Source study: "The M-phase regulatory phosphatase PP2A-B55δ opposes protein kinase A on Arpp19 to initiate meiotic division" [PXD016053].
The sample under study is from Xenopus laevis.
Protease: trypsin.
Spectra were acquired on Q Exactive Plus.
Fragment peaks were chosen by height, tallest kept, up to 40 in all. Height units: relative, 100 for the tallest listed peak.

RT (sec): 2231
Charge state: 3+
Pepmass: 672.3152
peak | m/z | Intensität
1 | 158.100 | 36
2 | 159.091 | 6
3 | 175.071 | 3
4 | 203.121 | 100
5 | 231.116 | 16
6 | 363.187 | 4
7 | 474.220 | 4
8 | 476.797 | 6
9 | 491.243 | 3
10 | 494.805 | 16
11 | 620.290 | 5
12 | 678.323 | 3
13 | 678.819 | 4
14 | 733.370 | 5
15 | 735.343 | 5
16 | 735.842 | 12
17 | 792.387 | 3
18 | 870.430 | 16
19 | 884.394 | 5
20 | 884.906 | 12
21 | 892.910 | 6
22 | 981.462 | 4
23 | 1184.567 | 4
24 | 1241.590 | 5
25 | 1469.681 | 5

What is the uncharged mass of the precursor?
2013.924 Da [(m/z − 1.00728) × 3].

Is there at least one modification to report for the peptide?
No, nothing to report.

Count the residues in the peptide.
17 residues.

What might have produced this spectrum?
#1 MVSDINNGWQHLEQSEK	almost certain, 99%

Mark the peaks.
363.187 y3 | 491.243 y4 | 620.290 y5 | 733.370 y6 | 870.430 y7 | 1184.567 y9 | 1241.590 y10 | 678.323 y11^2 | 1469.681 y12 | 735.343 y12^2 | 892.910 y15^2 | 231.116 b2 | 474.220 y4-NH3 | 981.462 y8-NH3 | 884.394 y15-NH3^2 | 203.121 a2 | 159.091 Imm-W | 678.819 y11^2+i